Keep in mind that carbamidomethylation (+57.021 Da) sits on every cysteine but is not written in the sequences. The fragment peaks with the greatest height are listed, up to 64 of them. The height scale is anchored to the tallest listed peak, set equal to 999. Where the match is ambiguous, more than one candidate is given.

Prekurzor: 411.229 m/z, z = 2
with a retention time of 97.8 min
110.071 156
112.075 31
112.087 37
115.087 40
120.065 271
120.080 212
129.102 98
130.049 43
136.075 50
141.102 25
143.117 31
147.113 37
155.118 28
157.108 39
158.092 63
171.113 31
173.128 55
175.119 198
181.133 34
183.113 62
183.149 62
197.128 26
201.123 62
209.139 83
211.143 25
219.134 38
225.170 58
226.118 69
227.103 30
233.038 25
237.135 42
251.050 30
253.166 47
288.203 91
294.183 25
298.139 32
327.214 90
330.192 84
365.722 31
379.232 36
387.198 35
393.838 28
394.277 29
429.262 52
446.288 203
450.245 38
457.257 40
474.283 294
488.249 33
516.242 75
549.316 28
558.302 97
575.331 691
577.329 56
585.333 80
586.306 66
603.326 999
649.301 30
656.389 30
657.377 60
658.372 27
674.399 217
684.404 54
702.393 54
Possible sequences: {"RLGFEVT": 0.98}
Formula: C37H60N10O11; Share of listed intensity explained: 56%; Protein's organism: Mycobacterium tuberculosis; Precursor neutral mass: 820.443 Da
Interpreted peaks: b_5 (603.33); a_5 (575.33); b_4 (474.28); y_1 (120.07); a_6 (674.40); Imm-F (120.08); a_4 (446.29); b_3 (327.21); y_2-H2O (201.12); b_6 (702.39); b_2-NH3 (253.17); b_4-NH3 (457.26); y_2 (219.13); Imm-R-NH3 (112.09)

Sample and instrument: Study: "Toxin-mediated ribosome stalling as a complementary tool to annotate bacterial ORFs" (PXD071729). This one is from Mycobacterium tuberculosis H37Rv. Protein digestion was performed with trypsin. Note that the instrument was Orbitrap Eclipse.